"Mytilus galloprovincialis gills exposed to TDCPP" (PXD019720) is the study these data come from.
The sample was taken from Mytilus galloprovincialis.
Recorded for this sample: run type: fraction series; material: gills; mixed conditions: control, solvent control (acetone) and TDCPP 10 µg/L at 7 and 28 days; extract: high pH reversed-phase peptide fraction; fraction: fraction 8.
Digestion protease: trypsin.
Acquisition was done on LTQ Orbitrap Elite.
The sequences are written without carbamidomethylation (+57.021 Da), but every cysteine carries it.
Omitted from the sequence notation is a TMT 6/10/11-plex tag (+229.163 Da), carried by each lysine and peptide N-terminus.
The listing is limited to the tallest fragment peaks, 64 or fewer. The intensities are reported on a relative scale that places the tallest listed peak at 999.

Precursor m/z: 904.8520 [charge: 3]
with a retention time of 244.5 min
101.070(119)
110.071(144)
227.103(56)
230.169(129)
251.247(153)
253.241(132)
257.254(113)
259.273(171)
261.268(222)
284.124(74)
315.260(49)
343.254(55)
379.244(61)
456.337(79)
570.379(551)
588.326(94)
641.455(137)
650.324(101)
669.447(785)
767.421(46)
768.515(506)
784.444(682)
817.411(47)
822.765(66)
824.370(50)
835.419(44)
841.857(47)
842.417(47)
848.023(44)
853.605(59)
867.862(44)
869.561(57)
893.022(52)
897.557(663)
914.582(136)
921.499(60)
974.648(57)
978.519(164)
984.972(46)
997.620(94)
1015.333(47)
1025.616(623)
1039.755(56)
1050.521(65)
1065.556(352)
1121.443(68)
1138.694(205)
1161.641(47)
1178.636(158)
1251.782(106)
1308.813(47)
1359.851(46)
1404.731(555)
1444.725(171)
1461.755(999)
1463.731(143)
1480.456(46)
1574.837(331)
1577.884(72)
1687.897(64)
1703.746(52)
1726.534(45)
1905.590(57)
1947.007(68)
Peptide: LLNVVEQLIGPEISGHPVWNLR
Certainty: 99%
Modifications: only the fixed ones
Calculated monoisotopic mass: 2711.5326 Da
Precursor mass error: +0.6 ppm
Explained intensity: 76%
Bonds covered: 16 of 21
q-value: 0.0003
Taxon: Mytilus galloprovincialis
Neutral mass: 2711.534 Da
Residues whose order the peaks leave open: P11-E12, P17-V18, W19-R22
Identified fragments: 588.33 is y4 | 784.44 is y6 | 921.50 is y7 | 978.52 is y8 | 1065.56 is y9 | 1178.64 is y10 | 1404.73 is y12 | 1461.76 is y13 | 1574.84 is y14 | 343.25 is b1 | 456.34 is b2 | 570.38 is b3 | 669.45 is b4 | 768.52 is b5 | 897.56 is b6 | 1025.62 is b7 | 1138.69 is b8 | 1251.78 is b9 | 1308.81 is b10 | 767.42 is y6-NH3 | 1444.73 is y13-NH3 | 315.26 is a1 | 641.46 is a4 | 869.56 is a6 | 997.62 is a7 | 227.10 is int. PE | 284.12 is int. GPE | 101.07 is immonium Q | 110.07 is immonium H | 230.17 is whole tag